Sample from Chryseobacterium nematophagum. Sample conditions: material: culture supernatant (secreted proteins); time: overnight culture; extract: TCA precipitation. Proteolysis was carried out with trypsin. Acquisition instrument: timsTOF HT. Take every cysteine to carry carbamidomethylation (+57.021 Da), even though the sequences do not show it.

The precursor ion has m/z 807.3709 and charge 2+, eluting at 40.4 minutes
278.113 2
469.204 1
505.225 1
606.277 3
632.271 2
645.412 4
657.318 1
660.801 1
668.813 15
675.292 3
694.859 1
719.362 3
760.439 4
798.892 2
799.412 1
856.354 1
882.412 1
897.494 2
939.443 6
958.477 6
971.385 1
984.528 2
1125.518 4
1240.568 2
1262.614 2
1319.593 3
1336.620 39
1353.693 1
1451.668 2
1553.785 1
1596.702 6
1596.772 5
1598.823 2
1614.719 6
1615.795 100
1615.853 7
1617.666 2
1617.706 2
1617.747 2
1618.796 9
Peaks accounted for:
b2: 278.113
y5: 505.225
y6: 606.277
y12^2: 668.813
b5: 675.292
y7: 719.362
y8: 882.412
y9: 939.443
y10: 1125.518
y12-NH3: 1319.593
y12: 1336.620
Putative peptide: YNPNWGYLTDADGK (99%)
Elemental formula: C73H100N18O24
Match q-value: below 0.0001
Order not fixed by the main ion series: Y1-N2, P3-N4, D10-K14